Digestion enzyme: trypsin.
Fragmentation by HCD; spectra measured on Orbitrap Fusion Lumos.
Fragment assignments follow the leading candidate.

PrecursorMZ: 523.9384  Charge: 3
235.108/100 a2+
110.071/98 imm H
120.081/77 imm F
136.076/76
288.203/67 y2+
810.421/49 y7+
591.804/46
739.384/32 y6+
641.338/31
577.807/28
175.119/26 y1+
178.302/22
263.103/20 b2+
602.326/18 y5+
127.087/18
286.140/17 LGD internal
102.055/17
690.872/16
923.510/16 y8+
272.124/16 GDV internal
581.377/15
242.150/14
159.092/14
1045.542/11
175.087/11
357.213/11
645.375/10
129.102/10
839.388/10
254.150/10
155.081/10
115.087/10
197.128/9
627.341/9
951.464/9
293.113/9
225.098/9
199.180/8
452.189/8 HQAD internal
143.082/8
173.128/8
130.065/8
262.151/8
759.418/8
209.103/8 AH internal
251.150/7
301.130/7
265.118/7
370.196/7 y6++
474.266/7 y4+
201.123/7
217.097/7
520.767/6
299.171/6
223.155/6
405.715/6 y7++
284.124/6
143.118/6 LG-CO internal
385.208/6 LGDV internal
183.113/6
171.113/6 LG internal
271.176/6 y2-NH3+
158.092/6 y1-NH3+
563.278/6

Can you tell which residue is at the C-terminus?
It is arginine (R).

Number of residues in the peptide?
Residue count: 14.

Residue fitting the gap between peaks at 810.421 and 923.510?
Observed difference: 113.089. Matching residue: leucine or isoleucine (L/I). Residue mass: 113.084.

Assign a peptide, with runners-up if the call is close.
DFLGDVIAHQADLR
Match confidence: 0.99

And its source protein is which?
Microtubule-actin cross-linking factor 1 (O3P69_011965, A0AAW0SK90), residues 4517 to 4530.

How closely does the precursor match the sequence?
Calculated m/z 523.9388 implies an error of -0.8 ppm.